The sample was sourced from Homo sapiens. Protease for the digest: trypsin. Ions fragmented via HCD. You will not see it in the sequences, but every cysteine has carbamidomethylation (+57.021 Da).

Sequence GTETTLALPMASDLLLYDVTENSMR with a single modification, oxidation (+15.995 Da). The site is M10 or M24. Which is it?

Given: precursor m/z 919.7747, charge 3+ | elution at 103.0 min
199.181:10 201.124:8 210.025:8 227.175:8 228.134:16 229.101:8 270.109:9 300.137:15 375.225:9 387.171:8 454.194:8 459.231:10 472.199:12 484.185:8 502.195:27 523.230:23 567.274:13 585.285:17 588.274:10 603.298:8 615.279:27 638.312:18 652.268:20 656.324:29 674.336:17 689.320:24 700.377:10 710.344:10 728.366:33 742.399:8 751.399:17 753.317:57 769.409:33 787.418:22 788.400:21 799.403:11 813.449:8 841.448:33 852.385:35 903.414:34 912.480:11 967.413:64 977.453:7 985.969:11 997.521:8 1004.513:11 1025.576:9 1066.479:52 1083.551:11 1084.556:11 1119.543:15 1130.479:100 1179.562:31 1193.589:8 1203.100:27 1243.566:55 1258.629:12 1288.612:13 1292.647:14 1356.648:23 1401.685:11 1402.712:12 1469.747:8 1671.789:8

The modification is placed on M24, which gives GTETTLALPMASDLLLYDVTENSM[+15.9949]R. The site that agrees with y6 at 753.317, y8 at 967.413 and y9 at 1130.479 is M24 and not M10.

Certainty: strong
Peak labels:
mz,ion
1130.479,y9
967.413,y8
753.317,y6
1243.566,y10
1066.479,y9-CH4SO
852.385,y7
903.414,y8-CH4SO
769.409,b8-H2O
1179.562,y10-CH4SO
656.324,b7-H2O
615.279,int(PMASDL)
502.195,int(PMASD)
689.320,y6-CH4SO
523.230,y4
1356.648,y11
787.418,b8
652.268,y5
585.285,b6-H2O
674.336,b7
300.137,int(PMA)
1292.647,y11-CH4SO
1288.612,b13
472.199,b5-H2O
985.969,y17²⁺
1401.685,b14
588.274,y5-CH4SO
199.181,int(LL-CO)
459.231,y4-CH4SO
270.109,b3-H2O
387.171,int(PMAS)
229.101,int(PM)
201.124,int(VT)
227.175,int(LL)
603.298,b6
1469.747,y12
1671.789,y14
977.453,y17-NH3²⁺